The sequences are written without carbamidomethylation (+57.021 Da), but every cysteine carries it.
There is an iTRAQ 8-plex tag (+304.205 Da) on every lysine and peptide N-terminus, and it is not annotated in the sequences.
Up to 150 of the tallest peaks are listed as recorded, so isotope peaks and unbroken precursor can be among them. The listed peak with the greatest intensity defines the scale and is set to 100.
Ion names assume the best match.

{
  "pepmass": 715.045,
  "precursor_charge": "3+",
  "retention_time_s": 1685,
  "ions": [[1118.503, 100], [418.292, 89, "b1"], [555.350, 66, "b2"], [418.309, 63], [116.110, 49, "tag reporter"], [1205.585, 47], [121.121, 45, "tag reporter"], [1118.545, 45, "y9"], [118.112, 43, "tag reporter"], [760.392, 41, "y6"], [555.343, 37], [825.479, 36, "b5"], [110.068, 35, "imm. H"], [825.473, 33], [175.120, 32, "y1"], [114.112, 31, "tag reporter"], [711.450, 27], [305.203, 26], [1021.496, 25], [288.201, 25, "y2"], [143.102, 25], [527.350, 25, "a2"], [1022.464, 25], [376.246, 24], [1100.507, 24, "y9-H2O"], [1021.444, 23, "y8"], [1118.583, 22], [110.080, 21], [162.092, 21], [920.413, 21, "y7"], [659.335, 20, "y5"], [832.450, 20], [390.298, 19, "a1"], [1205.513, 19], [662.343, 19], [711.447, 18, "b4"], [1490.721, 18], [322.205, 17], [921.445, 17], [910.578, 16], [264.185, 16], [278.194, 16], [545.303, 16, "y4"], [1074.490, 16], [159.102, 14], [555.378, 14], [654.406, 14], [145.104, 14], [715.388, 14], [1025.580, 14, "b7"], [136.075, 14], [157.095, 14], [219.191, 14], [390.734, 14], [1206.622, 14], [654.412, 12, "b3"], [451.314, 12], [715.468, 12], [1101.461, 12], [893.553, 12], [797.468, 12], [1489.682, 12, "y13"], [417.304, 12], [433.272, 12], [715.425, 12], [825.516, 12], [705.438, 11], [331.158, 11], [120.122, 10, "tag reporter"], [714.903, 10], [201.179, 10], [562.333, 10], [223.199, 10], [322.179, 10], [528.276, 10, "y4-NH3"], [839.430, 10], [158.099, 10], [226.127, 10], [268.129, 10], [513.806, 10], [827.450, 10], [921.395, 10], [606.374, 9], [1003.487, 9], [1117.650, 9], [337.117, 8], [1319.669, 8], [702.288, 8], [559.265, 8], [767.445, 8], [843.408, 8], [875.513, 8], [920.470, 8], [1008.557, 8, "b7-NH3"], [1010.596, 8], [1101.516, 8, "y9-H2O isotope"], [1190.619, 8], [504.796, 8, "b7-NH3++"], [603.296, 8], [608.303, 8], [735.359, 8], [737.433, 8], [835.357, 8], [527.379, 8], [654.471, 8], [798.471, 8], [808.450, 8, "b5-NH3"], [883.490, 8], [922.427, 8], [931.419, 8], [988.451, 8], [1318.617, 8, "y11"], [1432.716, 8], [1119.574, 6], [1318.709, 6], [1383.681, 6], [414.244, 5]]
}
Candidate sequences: {"LHVGNISPTCTNQELR": 0.99}
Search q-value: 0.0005
Species: Felis catus
Stretches of unproven order: I6-S7, Q13-E14

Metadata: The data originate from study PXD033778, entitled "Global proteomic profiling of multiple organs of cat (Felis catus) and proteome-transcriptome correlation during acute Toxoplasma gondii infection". The material is from Felis catus. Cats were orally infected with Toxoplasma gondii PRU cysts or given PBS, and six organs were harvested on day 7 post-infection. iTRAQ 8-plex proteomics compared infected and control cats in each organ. Sample conditions: time: 7 days post-infection. The protease here was trypsin. Instrument: TripleTOF 5600.